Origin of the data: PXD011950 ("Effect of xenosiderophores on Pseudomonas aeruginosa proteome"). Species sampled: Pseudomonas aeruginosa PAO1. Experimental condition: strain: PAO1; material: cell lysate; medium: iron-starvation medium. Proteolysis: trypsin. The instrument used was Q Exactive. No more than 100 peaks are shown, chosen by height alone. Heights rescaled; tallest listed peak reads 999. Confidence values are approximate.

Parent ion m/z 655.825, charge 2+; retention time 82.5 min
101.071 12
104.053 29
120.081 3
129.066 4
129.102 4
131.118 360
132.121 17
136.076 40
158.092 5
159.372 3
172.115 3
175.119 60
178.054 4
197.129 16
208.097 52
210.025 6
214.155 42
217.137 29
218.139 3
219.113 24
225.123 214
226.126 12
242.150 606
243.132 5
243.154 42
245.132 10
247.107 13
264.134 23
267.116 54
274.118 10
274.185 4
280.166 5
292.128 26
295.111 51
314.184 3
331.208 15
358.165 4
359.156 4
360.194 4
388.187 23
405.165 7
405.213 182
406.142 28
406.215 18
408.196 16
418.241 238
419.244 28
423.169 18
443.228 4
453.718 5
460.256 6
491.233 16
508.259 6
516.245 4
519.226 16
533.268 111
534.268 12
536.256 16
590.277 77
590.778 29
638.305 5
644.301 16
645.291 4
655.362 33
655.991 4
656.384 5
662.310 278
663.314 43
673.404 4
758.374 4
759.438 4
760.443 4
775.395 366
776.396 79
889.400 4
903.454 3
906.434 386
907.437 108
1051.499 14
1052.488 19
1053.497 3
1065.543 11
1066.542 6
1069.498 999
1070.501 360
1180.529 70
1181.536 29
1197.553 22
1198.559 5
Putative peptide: LQYMIEDSGVR, 99%
Elemental formula: C56H91N15O19S; Calculated monoisotopic mass: 1309.6336 Da; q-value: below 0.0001; Source protein: PvdL (pvdL, Q9I157); Taxon: Pseudomonas aeruginosa; Observed mass: 1309.635 Da; Order not shown by the fragments: none
Peak annotations: {"101.071": "Imm-Q", "104.053": "Imm-M", "136.076": "Imm-Y", "158.092": "y1-NH3", "175.119": "y1", "214.155": "a2", "217.137": "int(MI-CO)", "218.139": "int(MI-CO) 13C", "225.123": "b2-NH3", "226.126": "b2-NH3 13C", "242.150": "b2", "243.132": "int(IE)", "243.154": "b2 13C", "245.132": "int(MI)", "264.134": "int(QY-CO)", "267.116": "int(YM-CO)", "274.185": "y2", "292.128": "int(QY)", "295.111": "int(YM)", "314.184": "y3-NH3", "331.208": "y3", "359.156": "int(DSGV)", "388.187": "b3-NH3", "405.213": "b3", "406.215": "b3 13C", "408.196": "int(YMI)", "418.241": "y4", "419.244": "y4 13C", "423.169": "int(QYM)", "453.718": "y8 2+", "508.259": "a4", "516.245": "y5-NH3", "519.226": "b4-NH3", "533.268": "y5", "534.268": "y5 13C", "536.256": "b4", "590.277": "y10-H2O 2+", "590.778": "y10-H2O 2+ 13C", "644.301": "y6-H2O", "662.310": "y6", "663.314": "y6 13C", "758.374": "y7-NH3", "775.395": "y7", "776.396": "y7 13C", "889.400": "y8-NH3", "906.434": "y8", "907.437": "y8 13C", "1069.498": "y9", "1070.501": "y9 13C", "1180.529": "y10-NH3", "1181.536": "y10-NH3 13C", "1197.553": "y10", "1198.559": "y10 13C"}